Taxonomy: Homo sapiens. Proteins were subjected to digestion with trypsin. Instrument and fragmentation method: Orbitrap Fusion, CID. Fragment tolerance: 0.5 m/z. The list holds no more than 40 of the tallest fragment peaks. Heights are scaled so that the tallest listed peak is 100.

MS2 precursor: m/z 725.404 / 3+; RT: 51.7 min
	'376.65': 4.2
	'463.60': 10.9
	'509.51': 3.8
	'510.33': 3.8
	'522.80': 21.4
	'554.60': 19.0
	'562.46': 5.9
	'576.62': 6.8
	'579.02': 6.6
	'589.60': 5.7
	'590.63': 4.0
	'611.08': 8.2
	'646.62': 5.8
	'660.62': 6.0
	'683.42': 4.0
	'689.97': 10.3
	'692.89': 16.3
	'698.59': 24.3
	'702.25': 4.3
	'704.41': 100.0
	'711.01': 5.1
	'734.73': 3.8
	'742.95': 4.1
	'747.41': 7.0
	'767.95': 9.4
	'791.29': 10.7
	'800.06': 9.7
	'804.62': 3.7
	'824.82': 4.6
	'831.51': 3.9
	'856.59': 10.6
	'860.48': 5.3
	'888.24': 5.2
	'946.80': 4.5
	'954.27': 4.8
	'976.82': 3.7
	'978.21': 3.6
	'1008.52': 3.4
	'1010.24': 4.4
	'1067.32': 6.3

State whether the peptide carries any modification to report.
Yes (a TMT 6/10/11-plex tag on the N-terminus, a TMT 6/10/11-plex tag on K1, oxidation on M2 and a TMT 6/10/11-plex tag on K12).

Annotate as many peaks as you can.
  689.97 y4
  791.29 y5 +T
  954.27 y6 +Y
  1067.32 y7 +I
  554.60 b5^2+
  611.08 b6^2+ +I
  742.95 b8^2+ +YT
  800.06 b9^2+ +N
  856.59 b10^2+ +L

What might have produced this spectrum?
[TMT6plex]-K[TMT6plex]M[Oxidation]EEDIYTNLSK[TMT6plex]
Assignment confidence: 99%

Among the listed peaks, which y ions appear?
y4, y5, y6 and y7.

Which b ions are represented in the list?
b5, b6, b8, b9 and b10.

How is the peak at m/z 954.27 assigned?
m/z 954.27, ion y6, the last 6 residues (YTNLSK), charge 1+.

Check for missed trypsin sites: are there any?
Number missed: 1, directly after K1.